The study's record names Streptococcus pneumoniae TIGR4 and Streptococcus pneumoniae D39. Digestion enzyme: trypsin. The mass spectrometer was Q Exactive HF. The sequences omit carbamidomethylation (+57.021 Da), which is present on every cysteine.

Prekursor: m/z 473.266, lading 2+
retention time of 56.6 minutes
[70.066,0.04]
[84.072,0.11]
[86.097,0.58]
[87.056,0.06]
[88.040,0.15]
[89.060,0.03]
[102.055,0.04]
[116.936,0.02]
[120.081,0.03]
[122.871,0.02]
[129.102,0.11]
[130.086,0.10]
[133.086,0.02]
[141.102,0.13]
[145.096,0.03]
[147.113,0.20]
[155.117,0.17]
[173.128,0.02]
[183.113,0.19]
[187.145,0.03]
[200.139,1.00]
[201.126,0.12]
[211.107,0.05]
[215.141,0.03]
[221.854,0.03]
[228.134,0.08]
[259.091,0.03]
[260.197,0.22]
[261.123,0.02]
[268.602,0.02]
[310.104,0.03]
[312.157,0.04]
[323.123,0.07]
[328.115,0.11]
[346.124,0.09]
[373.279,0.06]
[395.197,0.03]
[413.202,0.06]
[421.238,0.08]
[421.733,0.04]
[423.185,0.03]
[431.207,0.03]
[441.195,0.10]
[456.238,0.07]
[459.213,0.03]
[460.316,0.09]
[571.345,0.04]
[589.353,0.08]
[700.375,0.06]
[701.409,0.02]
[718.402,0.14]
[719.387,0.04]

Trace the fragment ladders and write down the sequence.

A precursor at m/z 473.266 with charge 2+ means a neutral mass of 944.517 Da.

y series (read from the C-terminus; start 19.018, water plus a proton):
y1 147.113: +128.095 = K
y2 260.197: +113.084 = L/I
y3 373.279: +113.082 = L/I
y4 460.316: +87.037 = S
y5 589.353: +129.037 = E
y6 718.402: +129.049 = E
End of the y ladder to MH+: 227.12 = perhaps A + R, or L/I + N, or Q + V (order unknown)

Combined: [gap 227.12]EESLLK. These steps give only the mass of each gap. Any L could be I.

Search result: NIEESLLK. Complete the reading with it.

The gap of 227.12 is NI, calculated 227.127.
Its calculated mass is 944.518 Da, and the precursor gives 944.517.

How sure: very strong, 99%
Peak identities:
147.11  y1
260.20  y2
373.28  y3
460.32  y4
589.35  y5
718.40  y6
228.13  b2
129.10  y1-H2O
130.09  y1-NH3
571.35  y5-H2O
700.38  y6-H2O
211.11  b2-NH3
87.06  a1
200.14  a2
259.09  int EE
328.12  int EES-H2O
346.12  int EES
86.10  immonium L/I
102.06  immonium E